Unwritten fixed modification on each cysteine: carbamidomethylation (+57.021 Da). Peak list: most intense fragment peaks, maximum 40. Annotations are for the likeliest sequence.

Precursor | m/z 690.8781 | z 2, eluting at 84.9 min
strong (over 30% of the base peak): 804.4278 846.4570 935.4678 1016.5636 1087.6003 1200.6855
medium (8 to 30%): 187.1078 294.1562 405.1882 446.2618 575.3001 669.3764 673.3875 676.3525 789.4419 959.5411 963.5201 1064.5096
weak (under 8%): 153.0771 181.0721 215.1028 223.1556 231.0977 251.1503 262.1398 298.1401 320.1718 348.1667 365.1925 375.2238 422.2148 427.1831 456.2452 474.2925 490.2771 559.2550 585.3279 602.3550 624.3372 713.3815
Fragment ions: 153.0771: a1 | 181.0721: b1 | 231.0977: TE internal | 262.1398: y2 | 294.1562: b2 | 365.1925: b3 | 375.2238: y3 | 422.2148: b4 | 446.2618: y4 | 575.3001: y5 | 676.3525: y6 | 789.4419: y7 | 846.4570: y8 | 959.5411: y9 | 1016.5636: y10 | 1087.6003: y11 | 1200.6855: y12
Assignment: (carb)-HLAGLGLTEAIDK, fairly high, 90%
Modified residues: carbamylation on the N-terminus
Elemental formula: C60H101N17O20
Calculated mass: 1379.7409 Da
Mass error: +0.6 ppm
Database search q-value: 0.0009
From protein: Serpin H1 (SERPINH1, P50454)
Taxon: Homo sapiens
Neutral mass: 1379.742 Da

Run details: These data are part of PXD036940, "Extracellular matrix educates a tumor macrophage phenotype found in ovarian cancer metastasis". Taxonomy: Homo sapiens. Decellularized tissue sections; ECM enriched, solubilized in 8 M urea, reduced, alkylated, Lys-C and trypsin digested; label-free nanoUPLC-MS/MS (Orbitrap), Mascot search. Recorded for this sample: clinical group: ovarian cancer metastasis; extract: ECM enrichment, urea solubilization, trypsin digest. Proteins were digested with trypsin. The experiment used Q Exactive as its mass spectrometer.